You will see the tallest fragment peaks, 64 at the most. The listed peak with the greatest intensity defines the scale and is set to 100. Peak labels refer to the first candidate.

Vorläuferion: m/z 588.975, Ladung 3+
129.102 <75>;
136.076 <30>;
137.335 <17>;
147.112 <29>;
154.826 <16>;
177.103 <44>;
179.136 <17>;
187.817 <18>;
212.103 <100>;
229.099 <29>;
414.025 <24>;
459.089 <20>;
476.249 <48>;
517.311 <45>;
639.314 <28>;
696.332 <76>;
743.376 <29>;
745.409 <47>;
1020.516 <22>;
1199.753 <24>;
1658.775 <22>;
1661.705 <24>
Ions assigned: 129.10 is y_1-H2O, 136.08 is imm Y, 147.11 is y_1, 212.10 is int PN, 229.10 is int PM, 476.25 is y_5, 517.31 is b_5, 639.31 is y_6, 696.33 is y_7, 745.41 is b_7, 1020.52 is y_10
Match: FKGALPMPNIGYGSNAK (0.90)
Modifications: none | Molecular formula: C80H125N21O22S | Explained intensity: 67% | Backbone bonds with an ion: 6 of 16 | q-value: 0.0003 | Organism: Chlamydomonas reinhardtii

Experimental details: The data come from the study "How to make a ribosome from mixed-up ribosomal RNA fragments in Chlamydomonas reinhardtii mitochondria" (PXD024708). The biological source of the sample is Chlamydomonas reinhardtii. The study characterises the mitochondrial ribosome of the green alga Chlamydomonas reinhardtii by biochemistry, cryo-EM, cryo-ET and amiRNA knockdowns. Mitoribosomes were isolated from purified mitochondria by sucrose density gradients, and gradient fractions were analysed by nanoLC-MS/MS to identify their protein composition. Only one run is deposited here. Proteins were digested with trypsin. What were the spectra measured on? Q Exactive.